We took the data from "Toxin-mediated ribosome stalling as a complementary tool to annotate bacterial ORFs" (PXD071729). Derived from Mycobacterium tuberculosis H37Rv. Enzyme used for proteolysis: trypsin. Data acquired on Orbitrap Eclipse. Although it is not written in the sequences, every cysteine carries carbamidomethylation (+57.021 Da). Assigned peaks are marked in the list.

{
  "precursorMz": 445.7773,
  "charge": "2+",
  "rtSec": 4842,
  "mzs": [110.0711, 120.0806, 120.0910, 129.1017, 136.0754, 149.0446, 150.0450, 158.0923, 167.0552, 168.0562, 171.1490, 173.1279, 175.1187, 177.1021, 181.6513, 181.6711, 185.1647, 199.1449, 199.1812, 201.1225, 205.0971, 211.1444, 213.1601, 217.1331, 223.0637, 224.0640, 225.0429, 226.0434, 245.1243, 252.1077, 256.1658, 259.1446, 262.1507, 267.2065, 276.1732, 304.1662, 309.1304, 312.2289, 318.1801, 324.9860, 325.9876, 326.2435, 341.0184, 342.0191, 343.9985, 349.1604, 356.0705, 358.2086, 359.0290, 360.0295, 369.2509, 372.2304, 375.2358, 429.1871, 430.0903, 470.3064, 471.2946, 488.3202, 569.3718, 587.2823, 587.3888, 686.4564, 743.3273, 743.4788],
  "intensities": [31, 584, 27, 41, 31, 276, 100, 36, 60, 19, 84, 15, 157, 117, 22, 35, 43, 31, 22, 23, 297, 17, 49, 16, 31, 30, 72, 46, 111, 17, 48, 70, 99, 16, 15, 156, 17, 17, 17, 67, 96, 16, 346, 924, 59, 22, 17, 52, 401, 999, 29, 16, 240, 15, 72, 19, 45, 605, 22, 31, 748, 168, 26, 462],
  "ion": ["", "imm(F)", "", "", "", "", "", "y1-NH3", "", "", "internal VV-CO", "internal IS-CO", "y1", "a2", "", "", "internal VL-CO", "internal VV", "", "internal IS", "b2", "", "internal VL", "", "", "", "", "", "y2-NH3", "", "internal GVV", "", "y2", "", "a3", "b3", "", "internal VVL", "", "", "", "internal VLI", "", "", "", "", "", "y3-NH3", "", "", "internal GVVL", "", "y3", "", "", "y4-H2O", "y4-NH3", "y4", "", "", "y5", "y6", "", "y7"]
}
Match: FGVVLISR
Posterior probability: 99%
Precursor error: +1.7 ppm
Intensity explained: 51%
Protein match: Lon N-terminal domain-containing protein (Rv0434, P96280)
Precursor neutral mass: 889.540 Da
Residues whose order the peaks leave open: none